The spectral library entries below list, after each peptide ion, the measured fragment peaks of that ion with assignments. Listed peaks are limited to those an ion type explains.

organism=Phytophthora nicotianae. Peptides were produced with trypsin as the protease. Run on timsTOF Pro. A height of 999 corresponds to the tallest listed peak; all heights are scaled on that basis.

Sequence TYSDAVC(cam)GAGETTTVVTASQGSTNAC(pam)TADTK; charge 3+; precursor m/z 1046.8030
363.188 : 136 <y3>
434.223 : 110 <y4>
535.274 : 134 <y5>
619.271 : 76 <b6-H2O>
637.282 : 393 <b6>
677.798 : 182 <y13++>
709.318 : 323 <y6>
780.359 : 135 <y7>
797.313 : 150 <b7>
813.369 : 95 <y16++>
894.398 : 188 <y8>
925.377 : 343 <b9>
995.449 : 275 <y9>
1041.135 : 73 <precursor-NH3+++>
1082.477 : 274 <y10>
1111.438 : 149 <b11>
1139.502 : 692 <y11>
1212.480 : 77 <b12>
1267.563 : 269 <y12>
1354.598 : 188 <y13>
1425.641 : 198 <y14>
1513.632 : 284 <b15>
1526.670 : 430 <y15>
1695.752 : 269 <b17-H2O>
1766.790 : 999 <b18-H2O>
1784.785 : 61 <b18>
1871.850 : 227 <b19>
2056.907 : 377 <b21>
2214.029 : 124 <y22>
2226.971 : 163 <b23-H2O>
2342.077 : 173 <y24>
2430.069 : 443 <b25>
2502.119 : 368 <y25>
3138.385 : 919 <precursor>
ID confidence: very likely, 90%

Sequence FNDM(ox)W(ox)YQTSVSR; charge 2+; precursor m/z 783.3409
377.145 : 69 <b3>
448.250 : 28 <y4>
507.157 : 38 <b4-NH3>
512.750 : 17 <y8-H2O++>
524.179 : 154 <b4>
549.299 : 77 <y5>
643.778 : 14 <y10-H2O++>
677.358 : 117 <y6>
726.250 : 74 <b5>
774.822 : 33 <precursor-NH3++>
840.423 : 64 <y7>
871.310 : 28 <b6-H2O>
999.359 : 21 <b7-H2O>
1024.488 : 254 <y8-H2O>
1042.495 : 114 <y8>
1240.555 : 19 <y10-CH4SO>
1418.601 : 73 <y11>
1565.670 : 999 <precursor>
ID confidence: very likely, 90%